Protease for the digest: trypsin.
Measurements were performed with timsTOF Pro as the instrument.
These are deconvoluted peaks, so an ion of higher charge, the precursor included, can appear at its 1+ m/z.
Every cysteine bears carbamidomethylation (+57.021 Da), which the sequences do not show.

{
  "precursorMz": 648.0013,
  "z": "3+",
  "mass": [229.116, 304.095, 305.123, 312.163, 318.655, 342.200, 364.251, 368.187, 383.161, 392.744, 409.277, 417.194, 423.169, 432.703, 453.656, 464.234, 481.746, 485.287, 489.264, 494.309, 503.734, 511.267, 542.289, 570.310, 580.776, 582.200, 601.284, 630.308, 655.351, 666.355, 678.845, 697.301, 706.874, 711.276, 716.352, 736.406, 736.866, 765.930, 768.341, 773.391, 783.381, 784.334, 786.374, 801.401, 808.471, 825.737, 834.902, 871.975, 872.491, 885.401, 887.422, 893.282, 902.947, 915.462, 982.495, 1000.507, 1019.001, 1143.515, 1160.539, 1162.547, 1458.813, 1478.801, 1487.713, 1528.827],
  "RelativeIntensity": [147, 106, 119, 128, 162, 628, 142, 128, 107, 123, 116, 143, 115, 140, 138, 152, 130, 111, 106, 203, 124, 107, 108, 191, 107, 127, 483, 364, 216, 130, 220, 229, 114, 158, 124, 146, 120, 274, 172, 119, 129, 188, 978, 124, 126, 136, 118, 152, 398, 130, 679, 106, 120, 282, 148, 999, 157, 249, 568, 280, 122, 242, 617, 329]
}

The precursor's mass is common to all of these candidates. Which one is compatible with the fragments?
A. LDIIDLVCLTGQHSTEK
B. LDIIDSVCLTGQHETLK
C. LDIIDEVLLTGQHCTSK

The peptide is LDIIDLVCLTGQHSTEK (A). The counts of b and y ions that match are 12 for A, 4 for B and 4 for C.

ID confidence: 0.99
Peak assignments: 229.116 b2 | 342.200 b3 | 464.234 y4 | 570.310 b5 | 580.776 y10++ | 601.284 y5 | 630.308 y11++ | 786.374 y7 | 887.422 y8 | 982.495 y9-H2O | 1000.507 y9 | 1143.515 y10-NH3 | 1160.539 y10 | 1487.713 y13